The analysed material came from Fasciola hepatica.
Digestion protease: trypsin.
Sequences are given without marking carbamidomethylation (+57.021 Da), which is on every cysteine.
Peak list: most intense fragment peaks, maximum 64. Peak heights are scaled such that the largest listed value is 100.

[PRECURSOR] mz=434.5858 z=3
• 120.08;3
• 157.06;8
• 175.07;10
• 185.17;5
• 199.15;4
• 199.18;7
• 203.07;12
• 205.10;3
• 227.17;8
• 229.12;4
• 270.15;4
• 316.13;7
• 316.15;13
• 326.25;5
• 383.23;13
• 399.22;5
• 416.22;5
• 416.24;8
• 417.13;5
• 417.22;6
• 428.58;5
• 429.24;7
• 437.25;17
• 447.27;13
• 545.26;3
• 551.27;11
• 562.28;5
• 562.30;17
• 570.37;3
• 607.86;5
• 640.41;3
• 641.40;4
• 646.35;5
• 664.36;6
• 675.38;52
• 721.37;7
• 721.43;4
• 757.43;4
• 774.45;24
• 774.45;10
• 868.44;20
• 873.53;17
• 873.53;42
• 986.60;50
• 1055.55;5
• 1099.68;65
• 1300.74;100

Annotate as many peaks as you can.
1099.68 y10, 675.38 y6, 986.60 y9, 774.45 y7, 437.25 y8^2, 562.30 y5, 873.53 y8, 447.27 y4, 316.15 b3, 203.07 b2, 175.07 a2, 429.24 b4, 428.58 parent-18^3, 607.86 y11^2, 757.43 y7-17, 199.15 internal VV, 229.12 internal DL, 545.26 y5-17

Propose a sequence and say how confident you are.
SDLIVVLDSGRK
Probability: 99%
Competing matches: n/a

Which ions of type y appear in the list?
y4, y5, y6, y7, y8, y9, y10 and y11.

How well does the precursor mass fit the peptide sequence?
Taking 434.5856 as the calculated m/z, the error equals +0.4 ppm.